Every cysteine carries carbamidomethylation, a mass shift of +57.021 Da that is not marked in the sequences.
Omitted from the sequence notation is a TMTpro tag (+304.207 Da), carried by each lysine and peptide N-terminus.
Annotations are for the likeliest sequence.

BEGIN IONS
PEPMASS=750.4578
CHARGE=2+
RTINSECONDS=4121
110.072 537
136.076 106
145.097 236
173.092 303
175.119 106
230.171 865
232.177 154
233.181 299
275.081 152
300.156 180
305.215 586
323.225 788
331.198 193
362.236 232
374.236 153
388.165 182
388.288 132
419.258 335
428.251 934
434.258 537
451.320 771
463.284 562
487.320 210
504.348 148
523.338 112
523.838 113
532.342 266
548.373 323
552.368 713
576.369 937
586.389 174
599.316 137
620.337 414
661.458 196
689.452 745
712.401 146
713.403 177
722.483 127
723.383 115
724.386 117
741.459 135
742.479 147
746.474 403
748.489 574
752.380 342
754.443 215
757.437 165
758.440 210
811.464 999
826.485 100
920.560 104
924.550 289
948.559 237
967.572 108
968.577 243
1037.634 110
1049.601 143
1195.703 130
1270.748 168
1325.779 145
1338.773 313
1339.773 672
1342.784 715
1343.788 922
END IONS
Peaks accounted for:
451.320  y1
552.368  y2
754.443  y3
811.464  y4
924.550  y5
1037.634  y6
362.236  b1
463.284  b2
576.369  b3
689.452  b4
746.474  b5
1049.601  b7
548.373  a3
661.458  a4
741.459  prec-H2O^2
305.215  cleaved tag
First choice: GTLIGW(+15.99)TK
Match confidence: probable
Formula: C57[13C]14H116N12[15N]4O18 | Theoretical neutral mass: 1498.9005 Da | Precursor error: +0.4 ppm | Intensity explained: 35% | Backbone bonds with an ion: 7 of 7 | Source protein: Hexokinase HKDC1 (HKDC1, Q2TB90) | Organism: Homo sapiens | Residues the ladder does not order: none

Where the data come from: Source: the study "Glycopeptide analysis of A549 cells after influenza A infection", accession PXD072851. Enzyme: trypsin. Fragmentation | HCD.